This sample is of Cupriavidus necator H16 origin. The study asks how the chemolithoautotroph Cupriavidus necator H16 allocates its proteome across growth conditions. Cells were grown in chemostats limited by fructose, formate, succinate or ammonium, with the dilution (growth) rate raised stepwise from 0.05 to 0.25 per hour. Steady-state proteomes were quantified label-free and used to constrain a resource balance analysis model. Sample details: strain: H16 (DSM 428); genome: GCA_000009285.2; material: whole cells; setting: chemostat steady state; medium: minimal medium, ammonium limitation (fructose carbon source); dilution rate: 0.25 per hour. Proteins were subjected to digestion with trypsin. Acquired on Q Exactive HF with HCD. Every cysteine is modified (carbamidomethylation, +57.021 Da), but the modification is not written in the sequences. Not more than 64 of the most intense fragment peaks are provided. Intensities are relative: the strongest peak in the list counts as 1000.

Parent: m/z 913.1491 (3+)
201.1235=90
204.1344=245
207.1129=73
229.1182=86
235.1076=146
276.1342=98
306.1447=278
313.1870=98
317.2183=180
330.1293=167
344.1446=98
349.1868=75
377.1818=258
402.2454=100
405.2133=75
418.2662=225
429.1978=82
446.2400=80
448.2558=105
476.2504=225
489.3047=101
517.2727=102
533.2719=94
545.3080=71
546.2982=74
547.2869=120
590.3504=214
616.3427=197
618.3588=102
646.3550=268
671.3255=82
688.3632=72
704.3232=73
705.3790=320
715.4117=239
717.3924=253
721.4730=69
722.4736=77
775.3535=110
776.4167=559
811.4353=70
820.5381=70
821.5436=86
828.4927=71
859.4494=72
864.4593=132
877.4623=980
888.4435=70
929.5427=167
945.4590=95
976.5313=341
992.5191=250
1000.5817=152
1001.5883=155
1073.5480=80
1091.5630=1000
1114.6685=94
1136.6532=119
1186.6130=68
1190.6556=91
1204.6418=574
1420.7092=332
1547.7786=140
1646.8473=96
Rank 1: YAAAVGLAFQVVDDILDVTADTATLGK (very high)
Monoisotopic mass: 2736.4222 Da; Bonds covered: 22 of 26; Organism: Cupriavidus necator; Precursor neutral mass: 2736.425 Da; Residues the ladder does not order: Y1-A2, G26-K27
Ion assignments: 204.1344: y2 +GK | 317.2183: y3 +L | 418.2662: y4 +T | 489.3047: y5 +A | 590.3504: y6 +T | 705.3790: y7 +D | 776.4167: y8 +A | 877.4623: y9 +T | 976.5313: y10 +V | 1091.5630: y11 +D | 1204.6418: y12 +L | 1547.7786: y15 +DDI | 811.4353: y24+++ | 235.1076: b2 +YA | 306.1447: b3 +A | 377.1818: b4 +A | 476.2504: b5 +V | 533.2719: b6 +G | 646.3550: b7 +L | 717.3924: b8 +A | 864.4593: b9 +F | 992.5191: b10 +Q | 1190.6556: b12 +VV | 1420.7092: b14 +DD | 201.1235: y4-NH3++ | 859.4494: y9-H2O | 1073.5480: y11-H2O | 207.1129: a2 | 349.1868: a4 | 448.2558: a5 | 618.3588: a7 | 229.1182: int DI | 276.1342: int FQ | 313.1870: int AAAV | 330.1293: int VDD | 344.1446: int DDI | 429.1978: int VVDD | 446.2400: int AFQV